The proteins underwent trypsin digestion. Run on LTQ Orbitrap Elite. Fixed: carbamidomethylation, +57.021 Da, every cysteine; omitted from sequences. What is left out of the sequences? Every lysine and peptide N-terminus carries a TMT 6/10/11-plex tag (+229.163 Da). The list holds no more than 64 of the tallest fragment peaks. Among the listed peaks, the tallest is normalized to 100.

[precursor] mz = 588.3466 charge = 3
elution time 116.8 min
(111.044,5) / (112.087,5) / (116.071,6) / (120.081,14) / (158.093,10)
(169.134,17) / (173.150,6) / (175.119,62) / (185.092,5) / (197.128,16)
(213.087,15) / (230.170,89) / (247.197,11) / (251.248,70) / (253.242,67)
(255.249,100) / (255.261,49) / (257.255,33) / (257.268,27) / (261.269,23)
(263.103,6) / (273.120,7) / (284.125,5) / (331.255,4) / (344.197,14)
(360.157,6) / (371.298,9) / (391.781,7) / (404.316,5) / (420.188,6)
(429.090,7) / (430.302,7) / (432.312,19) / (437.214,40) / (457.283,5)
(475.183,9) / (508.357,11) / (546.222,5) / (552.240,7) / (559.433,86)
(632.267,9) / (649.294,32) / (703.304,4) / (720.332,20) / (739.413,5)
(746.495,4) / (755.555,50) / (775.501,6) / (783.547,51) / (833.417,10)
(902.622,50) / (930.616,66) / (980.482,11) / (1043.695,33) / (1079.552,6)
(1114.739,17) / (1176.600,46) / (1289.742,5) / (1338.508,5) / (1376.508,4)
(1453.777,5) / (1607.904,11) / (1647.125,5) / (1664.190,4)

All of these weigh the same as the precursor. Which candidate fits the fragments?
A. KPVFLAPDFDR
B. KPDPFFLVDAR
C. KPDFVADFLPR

A
Matched fragment ions of the b and y series: 13 for A, 3 for B and 3 for C.

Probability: 0.99
Assigned peaks: 112.087 [R-NH3 immonium] | 120.081 [F immonium] | 158.093 [y1-NH3] | 169.134 [PV-CO internal] | 175.119 [y1] | 185.092 [PD-CO internal] | 197.128 [PV internal] | 213.087 [PD internal] | 230.170 [tag ion] | 263.103 [DF internal] | 273.120 [y2-NH3] | 284.125 [APD internal] | 344.197 [PVF internal] | 360.157 [PDF internal] | 420.188 [y3-NH3] | 437.214 [y3] | 457.283 [PVFL internal] | 475.183 [PDFD internal] | 552.240 [y4] | 559.433 [a1] | 632.267 [y5-NH3] | 649.294 [y5] | 703.304 [y6-NH3] | 720.332 [y6] | 755.555 [a3] | 783.547 [b3] | 833.417 [y7] | 902.622 [a4] | 930.616 [b4] | 980.482 [y8] | 1043.695 [b5] | 1079.552 [y9] | 1114.739 [b6] | 1176.600 [y10]